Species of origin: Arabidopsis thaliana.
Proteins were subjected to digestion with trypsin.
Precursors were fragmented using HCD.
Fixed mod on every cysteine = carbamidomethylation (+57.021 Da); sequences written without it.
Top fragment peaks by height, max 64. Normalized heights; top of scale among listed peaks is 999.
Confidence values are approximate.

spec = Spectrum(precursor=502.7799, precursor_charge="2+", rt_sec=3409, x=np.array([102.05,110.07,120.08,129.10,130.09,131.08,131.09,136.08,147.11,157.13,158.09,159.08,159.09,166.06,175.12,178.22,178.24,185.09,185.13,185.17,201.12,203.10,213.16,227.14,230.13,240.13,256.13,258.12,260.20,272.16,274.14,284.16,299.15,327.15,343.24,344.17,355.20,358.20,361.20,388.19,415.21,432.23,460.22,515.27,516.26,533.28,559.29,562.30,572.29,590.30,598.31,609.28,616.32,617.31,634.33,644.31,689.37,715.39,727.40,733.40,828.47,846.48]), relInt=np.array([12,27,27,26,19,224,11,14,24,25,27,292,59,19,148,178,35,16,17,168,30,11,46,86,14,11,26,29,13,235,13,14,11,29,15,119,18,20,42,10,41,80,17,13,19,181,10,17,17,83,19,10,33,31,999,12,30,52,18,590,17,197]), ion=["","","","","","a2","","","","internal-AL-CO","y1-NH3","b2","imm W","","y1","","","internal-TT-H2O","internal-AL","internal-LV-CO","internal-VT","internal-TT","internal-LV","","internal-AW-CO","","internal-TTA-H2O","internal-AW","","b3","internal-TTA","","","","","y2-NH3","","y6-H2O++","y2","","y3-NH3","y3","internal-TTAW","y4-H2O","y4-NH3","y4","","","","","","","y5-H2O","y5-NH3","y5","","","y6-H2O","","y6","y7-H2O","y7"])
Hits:
  SALVTTAWR: 0.90
  SAIVTTAWR: 0.05
Modified residues: none
Calculated mass: 1003.5451 Da
Error: +0.2 ppm
Bond coverage: 7 of 8
Precursor neutral mass: 1003.545 Da
Stretches of unproven order: S1-A2